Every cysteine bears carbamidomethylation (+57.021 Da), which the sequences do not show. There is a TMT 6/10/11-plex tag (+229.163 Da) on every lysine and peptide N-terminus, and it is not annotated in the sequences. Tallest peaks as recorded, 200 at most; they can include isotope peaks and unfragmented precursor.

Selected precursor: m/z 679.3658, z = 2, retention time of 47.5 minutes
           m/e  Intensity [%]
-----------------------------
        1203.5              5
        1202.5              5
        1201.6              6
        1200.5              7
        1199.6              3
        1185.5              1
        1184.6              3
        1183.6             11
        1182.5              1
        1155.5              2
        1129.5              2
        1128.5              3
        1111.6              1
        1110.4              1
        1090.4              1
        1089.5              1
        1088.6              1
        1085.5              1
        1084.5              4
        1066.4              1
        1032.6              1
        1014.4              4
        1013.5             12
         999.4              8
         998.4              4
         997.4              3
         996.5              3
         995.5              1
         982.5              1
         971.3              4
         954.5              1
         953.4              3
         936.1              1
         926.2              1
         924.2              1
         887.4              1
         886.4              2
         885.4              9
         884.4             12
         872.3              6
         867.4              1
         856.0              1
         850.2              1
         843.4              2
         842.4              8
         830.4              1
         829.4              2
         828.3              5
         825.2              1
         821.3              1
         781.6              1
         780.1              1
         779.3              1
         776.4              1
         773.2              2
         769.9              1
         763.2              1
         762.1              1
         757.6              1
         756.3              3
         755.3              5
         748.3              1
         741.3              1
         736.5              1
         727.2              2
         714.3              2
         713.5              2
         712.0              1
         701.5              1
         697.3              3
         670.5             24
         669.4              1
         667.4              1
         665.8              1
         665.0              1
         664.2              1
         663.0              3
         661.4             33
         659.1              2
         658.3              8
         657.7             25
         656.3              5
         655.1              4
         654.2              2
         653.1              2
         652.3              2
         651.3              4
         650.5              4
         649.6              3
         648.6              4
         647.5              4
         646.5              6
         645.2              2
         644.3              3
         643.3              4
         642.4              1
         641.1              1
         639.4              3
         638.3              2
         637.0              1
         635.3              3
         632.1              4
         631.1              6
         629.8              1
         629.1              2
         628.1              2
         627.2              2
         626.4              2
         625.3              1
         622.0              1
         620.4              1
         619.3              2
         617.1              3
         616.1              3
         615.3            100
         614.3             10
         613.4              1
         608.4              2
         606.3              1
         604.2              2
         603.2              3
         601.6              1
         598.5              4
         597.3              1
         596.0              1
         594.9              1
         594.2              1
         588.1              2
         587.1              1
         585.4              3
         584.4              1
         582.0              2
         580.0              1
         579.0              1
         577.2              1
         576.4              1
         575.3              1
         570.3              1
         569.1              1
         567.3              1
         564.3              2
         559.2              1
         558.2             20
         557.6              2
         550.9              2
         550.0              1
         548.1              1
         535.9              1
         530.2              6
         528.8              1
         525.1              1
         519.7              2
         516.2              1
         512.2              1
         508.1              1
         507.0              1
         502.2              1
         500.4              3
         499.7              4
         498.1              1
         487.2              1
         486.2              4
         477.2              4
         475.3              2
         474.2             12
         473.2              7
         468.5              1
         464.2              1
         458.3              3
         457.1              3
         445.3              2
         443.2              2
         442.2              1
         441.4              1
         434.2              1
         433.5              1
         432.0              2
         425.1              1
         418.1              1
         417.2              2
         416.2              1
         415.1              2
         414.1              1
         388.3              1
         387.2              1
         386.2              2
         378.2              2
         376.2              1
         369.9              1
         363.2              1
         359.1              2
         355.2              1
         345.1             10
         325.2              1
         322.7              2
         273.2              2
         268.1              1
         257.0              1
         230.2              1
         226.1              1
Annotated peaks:
* 474.2 = y4
* 603.2 = y5
* 885.4 = y8
* 1013.5 = y9
* 345.1 = b1
* 473.2 = b2
* 530.2 = b3
* 755.3 = b5
* 884.4 = b6
* 971.3 = b7
* 1084.5 = b8
* 1183.6 = b9
* 714.3 = y6-NH3
* 996.5 = y9-NH3
* 953.4 = b7-H2O
* 670.5 = precursor-H2O^2+
* 475.3 = y4 iso1
* 756.3 = b5 iso1
* 886.4 = y8 iso1
* 954.5 = b7-H2O iso1
* 997.4 = y9-NH3 iso1
* 1014.4 = y9 iso1
* 1085.5 = b8 iso1
* 1184.6 = b9 iso1
Candidate sequences: {"DQGPQESLVR": "99%"}
PTMs: only the fixed ones; Calculated monoisotopic mass: 1356.7200 Da; Error: -2.2 ppm; Share of listed intensity explained: 22%; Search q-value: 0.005; Protein's organism: Mus musculus; Neutral mass: 1356.717 Da; Stretches of unproven order: P4-Q5

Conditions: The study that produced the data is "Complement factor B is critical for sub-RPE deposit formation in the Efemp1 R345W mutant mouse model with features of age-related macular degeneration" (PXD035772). The sample was taken from Mus musculus. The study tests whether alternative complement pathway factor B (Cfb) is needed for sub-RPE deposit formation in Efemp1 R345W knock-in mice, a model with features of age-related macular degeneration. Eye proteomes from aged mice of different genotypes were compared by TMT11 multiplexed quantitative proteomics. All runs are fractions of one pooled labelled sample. The proteins underwent trypsin digestion. Instrument and fragmentation method: Orbitrap Fusion Lumos, CID. MS2 resolution: low (0.5 m/z tolerance).